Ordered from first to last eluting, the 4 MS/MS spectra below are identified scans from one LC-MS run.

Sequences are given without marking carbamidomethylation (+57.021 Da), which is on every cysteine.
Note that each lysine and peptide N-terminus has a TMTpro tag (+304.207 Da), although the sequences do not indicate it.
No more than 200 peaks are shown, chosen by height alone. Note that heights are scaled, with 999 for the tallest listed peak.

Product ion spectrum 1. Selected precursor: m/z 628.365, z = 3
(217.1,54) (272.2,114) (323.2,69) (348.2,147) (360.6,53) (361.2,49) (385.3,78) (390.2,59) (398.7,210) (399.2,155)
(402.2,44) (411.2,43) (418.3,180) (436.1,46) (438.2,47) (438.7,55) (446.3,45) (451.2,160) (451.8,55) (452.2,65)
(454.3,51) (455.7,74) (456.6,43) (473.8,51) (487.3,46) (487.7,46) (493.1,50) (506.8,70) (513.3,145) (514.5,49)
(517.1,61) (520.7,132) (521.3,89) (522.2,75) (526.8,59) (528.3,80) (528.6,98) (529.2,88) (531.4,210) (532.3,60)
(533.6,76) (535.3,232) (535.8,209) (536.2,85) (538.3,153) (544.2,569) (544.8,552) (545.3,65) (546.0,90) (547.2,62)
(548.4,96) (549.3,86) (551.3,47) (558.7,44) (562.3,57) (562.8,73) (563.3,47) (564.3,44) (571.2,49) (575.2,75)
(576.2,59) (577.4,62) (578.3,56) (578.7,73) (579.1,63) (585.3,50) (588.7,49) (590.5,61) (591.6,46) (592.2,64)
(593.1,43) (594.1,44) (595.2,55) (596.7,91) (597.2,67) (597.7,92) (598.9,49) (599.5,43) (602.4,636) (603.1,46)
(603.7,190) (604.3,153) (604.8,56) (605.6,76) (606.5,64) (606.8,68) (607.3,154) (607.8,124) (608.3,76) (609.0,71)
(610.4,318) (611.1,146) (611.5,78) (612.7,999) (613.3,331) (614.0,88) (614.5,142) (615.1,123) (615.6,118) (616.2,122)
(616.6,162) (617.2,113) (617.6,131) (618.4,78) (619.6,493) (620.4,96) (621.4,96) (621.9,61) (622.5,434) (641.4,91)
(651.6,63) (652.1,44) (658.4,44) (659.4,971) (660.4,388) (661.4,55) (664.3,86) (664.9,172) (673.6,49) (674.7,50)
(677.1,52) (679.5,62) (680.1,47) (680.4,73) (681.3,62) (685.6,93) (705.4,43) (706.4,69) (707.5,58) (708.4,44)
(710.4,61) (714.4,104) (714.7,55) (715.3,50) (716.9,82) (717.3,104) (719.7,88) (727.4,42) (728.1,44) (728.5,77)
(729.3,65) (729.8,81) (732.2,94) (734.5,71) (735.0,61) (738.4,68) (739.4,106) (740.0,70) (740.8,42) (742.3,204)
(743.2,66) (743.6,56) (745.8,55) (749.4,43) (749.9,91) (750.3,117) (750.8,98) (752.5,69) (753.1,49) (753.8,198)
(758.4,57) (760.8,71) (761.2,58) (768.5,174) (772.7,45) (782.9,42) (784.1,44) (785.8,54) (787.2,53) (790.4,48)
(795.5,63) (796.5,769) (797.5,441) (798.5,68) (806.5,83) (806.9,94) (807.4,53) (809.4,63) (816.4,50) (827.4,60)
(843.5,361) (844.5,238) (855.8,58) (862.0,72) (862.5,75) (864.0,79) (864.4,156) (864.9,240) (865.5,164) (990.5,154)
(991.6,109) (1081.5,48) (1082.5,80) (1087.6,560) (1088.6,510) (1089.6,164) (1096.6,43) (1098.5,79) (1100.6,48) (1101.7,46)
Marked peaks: 272.2 = y2+ +PR, 385.3 = y3+ +L, 513.3 = y4+ +Q, 641.4 = y5+ +Q, 742.3 = y6+ +T, 843.5 = y7+ +T, 990.5 = y8+ +F, 1087.6 = y9+ +P, 544.2 = y9++, 612.7 = y10++ +H, 418.3 = b1+ +L, 531.4 = b2+ +L, 659.4 = b3+ +Q, 796.5 = b4+ +H, 398.7 = b4++, 520.7 = b6++ +PF, 749.9 = b10++, 806.5 = b11++ +L, 768.5 = a4+, 622.5 = prec-H2O+++, 514.5 = y4+ M+1, 532.3 = b2+ M+1, 660.4 = b3+ M+1, 743.2 = y6+ M+1, 797.5 = b4+ M+1, 844.5 = y7+ M+1, 991.6 = y8+ M+1
Putative peptide: LLQHPFTTQQLPR (0.99)
Mods: only the fixed ones
Observed mass: 1882.073 Da
Order not shown by the fragments: P12-R13

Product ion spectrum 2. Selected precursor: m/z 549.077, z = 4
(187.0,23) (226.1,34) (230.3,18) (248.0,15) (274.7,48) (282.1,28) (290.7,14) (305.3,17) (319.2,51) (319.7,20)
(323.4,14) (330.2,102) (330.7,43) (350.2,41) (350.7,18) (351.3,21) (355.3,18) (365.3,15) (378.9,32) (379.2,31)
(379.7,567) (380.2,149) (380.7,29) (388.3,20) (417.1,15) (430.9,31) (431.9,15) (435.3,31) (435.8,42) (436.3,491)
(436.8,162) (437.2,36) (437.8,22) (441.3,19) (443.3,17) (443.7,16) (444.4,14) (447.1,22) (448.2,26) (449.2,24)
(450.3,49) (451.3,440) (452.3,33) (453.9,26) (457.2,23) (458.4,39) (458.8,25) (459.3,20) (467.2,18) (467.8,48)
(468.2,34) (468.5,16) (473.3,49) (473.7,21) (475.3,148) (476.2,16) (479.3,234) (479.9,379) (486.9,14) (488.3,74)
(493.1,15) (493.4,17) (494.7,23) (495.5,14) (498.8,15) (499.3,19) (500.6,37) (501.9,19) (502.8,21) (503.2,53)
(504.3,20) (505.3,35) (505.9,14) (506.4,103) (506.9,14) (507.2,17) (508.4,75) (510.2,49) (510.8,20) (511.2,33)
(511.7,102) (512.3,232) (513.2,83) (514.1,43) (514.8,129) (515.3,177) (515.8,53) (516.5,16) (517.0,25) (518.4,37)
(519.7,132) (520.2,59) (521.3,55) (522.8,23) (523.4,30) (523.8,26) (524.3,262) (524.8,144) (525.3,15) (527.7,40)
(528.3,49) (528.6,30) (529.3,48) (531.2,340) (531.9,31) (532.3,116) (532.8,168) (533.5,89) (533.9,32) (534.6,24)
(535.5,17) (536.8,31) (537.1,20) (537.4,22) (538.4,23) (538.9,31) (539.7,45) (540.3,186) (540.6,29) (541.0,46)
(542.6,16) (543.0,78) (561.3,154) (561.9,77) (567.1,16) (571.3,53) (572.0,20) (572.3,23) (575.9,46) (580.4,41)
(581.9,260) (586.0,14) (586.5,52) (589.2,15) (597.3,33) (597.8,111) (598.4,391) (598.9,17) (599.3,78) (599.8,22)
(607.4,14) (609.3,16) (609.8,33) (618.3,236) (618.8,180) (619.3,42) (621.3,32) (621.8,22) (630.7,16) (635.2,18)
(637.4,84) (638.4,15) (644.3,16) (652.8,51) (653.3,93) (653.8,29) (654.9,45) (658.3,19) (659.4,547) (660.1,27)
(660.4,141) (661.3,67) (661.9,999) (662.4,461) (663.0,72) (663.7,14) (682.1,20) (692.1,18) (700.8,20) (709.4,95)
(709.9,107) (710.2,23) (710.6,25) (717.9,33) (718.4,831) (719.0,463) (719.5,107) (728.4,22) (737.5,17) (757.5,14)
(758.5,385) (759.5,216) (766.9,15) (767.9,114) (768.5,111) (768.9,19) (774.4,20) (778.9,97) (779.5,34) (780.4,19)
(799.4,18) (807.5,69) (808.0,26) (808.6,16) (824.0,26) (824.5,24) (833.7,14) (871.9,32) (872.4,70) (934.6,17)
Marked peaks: 451.3 = y1+ +K, 580.4 = y2+ +E, 637.4 = y3+ +G, 561.3 = y7++, 618.3 = y8++ +N, 661.9 = y9++ +S, 718.4 = y10++ +L, 767.9 = y11++ +V, 475.3 = b2+ +GL, 659.4 = b4+ +AL, 758.5 = b5+ +V, 479.9 = b7++ +LS, 778.9 = b12++, 452.3 = y1+ M+1, 476.2 = b2+ M+1, 638.4 = y3+ M+1, 759.5 = b5+ M+1
Putative peptide: GLALVLSNVHFTGEK (0.99)
Mods: only the fixed ones
Observed mass: 2192.279 Da
Order not shown by the fragments: G1-L2, A3-L4, V9-T12

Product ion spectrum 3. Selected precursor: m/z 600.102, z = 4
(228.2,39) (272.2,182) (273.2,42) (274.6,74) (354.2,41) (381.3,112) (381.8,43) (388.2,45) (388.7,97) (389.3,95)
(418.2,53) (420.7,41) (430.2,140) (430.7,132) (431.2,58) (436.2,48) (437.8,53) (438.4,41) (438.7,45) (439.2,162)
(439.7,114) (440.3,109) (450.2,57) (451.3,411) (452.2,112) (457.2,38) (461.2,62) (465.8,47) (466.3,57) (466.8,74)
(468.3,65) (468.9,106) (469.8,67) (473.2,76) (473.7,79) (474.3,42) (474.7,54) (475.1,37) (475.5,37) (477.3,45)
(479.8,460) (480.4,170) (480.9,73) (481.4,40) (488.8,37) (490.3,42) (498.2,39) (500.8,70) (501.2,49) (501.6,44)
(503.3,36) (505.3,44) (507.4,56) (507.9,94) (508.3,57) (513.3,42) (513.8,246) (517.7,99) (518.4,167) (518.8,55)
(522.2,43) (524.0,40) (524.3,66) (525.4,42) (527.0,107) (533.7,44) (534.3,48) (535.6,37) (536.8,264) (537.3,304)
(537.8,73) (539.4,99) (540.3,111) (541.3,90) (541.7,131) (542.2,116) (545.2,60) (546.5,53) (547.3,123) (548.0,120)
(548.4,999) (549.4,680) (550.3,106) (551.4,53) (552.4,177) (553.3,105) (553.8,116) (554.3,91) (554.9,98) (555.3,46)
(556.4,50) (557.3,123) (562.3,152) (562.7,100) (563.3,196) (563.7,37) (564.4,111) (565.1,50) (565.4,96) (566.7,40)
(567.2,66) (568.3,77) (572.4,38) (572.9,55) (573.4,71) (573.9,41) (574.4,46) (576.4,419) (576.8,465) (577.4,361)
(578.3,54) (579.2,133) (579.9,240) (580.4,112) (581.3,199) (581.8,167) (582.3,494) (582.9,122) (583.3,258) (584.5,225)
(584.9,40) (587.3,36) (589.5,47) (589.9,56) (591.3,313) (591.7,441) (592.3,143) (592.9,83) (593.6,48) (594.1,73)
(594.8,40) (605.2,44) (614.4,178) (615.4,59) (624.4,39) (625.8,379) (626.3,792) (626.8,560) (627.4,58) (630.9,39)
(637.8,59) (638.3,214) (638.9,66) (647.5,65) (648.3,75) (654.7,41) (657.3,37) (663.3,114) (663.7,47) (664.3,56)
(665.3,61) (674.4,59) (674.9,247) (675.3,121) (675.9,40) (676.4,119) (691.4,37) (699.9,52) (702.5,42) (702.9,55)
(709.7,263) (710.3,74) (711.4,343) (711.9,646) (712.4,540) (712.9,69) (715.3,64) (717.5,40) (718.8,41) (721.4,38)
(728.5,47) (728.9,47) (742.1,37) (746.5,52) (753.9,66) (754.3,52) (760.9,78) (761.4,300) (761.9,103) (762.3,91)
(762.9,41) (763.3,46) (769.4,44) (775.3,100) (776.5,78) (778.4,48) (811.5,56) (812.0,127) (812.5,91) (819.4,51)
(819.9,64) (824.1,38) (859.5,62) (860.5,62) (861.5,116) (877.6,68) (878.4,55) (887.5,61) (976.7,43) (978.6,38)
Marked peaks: 272.2 = y2+ +PR, 761.4 = y4+ +GK, 581.3 = y8++, 711.9 = y10++ +M[Oxidation]L, 663.3 = b3+ +IMN, 877.6 = b5+ +LT
Putative peptide: IMNLTVM[Oxidation]LDTALGKPR (0.90)
Mods: oxidation on M7
Observed mass: 2396.379 Da
Order not shown by the fragments: I1-N3, L4-T5, M7-L8, D9-L12, G13-K14, P15-R16

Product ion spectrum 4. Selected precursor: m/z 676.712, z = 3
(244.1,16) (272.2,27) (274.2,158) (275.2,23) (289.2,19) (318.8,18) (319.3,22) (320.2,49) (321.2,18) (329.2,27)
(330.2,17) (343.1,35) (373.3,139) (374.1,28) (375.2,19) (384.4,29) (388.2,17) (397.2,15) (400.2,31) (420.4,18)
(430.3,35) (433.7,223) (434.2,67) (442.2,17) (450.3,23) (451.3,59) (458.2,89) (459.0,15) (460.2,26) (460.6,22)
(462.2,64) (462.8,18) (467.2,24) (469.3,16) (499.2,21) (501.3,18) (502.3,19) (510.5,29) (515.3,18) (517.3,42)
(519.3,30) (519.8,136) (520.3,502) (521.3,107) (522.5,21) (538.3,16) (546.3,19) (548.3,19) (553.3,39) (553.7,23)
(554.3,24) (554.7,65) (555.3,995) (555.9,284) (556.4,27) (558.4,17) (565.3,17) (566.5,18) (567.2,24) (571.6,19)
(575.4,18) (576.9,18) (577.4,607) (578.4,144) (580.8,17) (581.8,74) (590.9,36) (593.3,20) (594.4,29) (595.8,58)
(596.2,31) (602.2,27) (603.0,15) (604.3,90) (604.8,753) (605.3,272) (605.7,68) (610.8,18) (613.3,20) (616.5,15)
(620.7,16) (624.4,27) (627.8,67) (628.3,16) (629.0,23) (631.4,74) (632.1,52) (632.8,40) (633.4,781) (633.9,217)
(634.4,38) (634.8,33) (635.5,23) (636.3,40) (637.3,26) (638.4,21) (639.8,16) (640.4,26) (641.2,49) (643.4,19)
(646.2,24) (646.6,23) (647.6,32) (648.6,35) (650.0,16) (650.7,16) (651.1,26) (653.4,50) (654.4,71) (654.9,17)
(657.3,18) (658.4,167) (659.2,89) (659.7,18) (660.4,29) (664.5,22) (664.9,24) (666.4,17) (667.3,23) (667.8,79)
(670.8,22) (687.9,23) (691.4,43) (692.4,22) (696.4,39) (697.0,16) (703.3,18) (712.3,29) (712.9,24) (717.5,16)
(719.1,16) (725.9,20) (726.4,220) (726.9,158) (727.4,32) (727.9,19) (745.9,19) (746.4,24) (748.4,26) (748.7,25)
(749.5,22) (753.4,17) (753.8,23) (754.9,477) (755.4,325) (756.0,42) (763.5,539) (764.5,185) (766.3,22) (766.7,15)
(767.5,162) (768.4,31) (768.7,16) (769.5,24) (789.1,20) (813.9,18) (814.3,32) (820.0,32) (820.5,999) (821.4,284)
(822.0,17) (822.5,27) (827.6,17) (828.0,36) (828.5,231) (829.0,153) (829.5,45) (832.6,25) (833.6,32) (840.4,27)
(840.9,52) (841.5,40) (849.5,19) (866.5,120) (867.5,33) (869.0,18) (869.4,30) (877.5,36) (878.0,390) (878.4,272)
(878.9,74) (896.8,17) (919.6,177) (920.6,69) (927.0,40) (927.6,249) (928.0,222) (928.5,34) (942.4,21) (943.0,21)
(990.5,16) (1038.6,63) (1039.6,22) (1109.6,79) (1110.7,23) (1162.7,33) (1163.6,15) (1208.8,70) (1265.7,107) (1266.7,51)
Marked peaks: 274.2 = y2+ +VR, 373.3 = y3+ +V, 520.3 = y4+ +F, 577.4 = y5+ +G, 763.5 = y6+ +W, 820.5 = y7+ +G, 919.6 = y8+ +V, 1162.7 = y11+ +GDA, 654.4 = b3+ +TFT, 767.5 = b4+ +I, 866.5 = b5+ +V, 1038.6 = b7+ +GD, 1109.6 = b8+ +A, 555.3 = b8++, 1208.8 = b9+ +V, 604.8 = b9++, 1265.7 = b10+ +G, 633.4 = b10++, 726.4 = b11++ +W, 754.9 = b12++ +G, 828.5 = b13++ +F, 878.0 = b14++ +V, 927.6 = b15++ +V, 374.1 = y3+ M+1, 521.3 = y4+ M+1, 578.4 = y5+ M+1, 764.5 = y6+ M+1, 768.4 = b4+ M+1, 821.4 = y7+ M+1, 867.5 = b5+ M+1, 920.6 = y8+ M+1, 1039.6 = b7+ M+1, 1110.7 = b8+ M+1, 1163.6 = y11+ M+1, 1266.7 = b10+ M+1
Putative peptide: TFTIVGDAVGWGFVVR (0.99)
Mods: only the fixed ones
Observed mass: 2027.114 Da
Order not shown by the fragments: T1-T3, G6-D7

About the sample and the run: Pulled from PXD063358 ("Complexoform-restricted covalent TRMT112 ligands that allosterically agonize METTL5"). Species: Homo sapiens. Chemical proteomic (activity-based protein profiling) study of bicyclopyrrolidine acrylamide stereoprobes to find proteins they engage stereoselectively in human cancer cells, leading to a TRMT112 ligand that acts only in the METTL5 complex. These runs are fractions of one TMT multiplex from protein-directed ABPP in Ramos cells pretreated with non-alkyne competitors or DMSO and then with stereomatched alkyne probes. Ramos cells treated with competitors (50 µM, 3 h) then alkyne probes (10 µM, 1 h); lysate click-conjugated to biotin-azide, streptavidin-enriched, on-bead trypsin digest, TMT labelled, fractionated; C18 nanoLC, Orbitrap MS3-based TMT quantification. The sample: strain: Ramos; material: cells; extract: streptavidin enrichment of probe-labelled proteins (protein-directed ABPP); method: TMT multiplex, MS3, Orbitrap; multiplexed conditions: DMSO or competitors FWG-1A, FWG-1B, FWG-2A, FWG-2B (50 µM, 3 h) followed by alkyne probes FWG-3A, FWG-3B, FWG-4A, FWG-4B (10 µM, 1 h); fraction: 01. Digestion enzyme: trypsin. Fragmented by CID. The fragment scans are low resolution (about ±0.5 m/z).